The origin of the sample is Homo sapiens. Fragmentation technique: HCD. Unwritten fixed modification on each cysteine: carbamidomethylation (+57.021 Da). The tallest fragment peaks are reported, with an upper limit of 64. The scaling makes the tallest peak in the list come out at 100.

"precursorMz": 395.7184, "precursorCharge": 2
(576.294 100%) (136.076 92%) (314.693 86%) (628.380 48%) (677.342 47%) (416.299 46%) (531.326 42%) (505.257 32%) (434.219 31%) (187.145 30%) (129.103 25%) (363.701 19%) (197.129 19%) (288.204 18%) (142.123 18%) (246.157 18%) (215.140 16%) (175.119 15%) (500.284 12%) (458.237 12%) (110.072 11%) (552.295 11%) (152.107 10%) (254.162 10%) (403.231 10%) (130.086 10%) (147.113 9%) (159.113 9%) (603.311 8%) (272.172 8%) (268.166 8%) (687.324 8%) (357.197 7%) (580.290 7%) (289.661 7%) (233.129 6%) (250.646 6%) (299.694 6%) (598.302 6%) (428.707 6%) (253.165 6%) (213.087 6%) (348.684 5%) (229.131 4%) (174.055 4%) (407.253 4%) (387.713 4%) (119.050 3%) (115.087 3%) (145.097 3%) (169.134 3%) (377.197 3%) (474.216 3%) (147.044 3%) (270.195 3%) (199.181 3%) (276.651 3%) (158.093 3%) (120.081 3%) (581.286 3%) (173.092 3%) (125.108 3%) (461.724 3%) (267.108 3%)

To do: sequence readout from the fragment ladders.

A neutral mass of 789.422 Da follows from the precursor at m/z 395.7184 with charge 2+.

From the C-terminus, the y series, with water plus one proton (19.018) as its origin:
y1 175.119: +156.101 = R
y2 246.157: +71.038 = A
y3 377.197: +131.040 = M
y4 434.219: +57.022 = G
y5 505.257: +71.038 = A
y6 576.294: +71.037 = A
y7 677.342: +101.048 = T
Gap from the last y ion to MH+: 113.09 = L/I

Peptide matched to the spectrum: LTAAGMAR, computed mass 789.417 Da. Note that the steps do not separate L from I.

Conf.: 0.99
Peaks accounted for: y(1) 175.119 | y(2) 246.157 | y(3) 377.197 | y(4) 434.219 | y(5) 505.257 | y(6) 576.294 | y(7) 677.342 | b(2) 215.140 | y(1)-NH3 158.093 | y(2)-NH3 229.131 | b(2)-H2O 197.129 | b(3)-H2O 268.166 | b(7)-H2O 598.302 | a(2) 187.145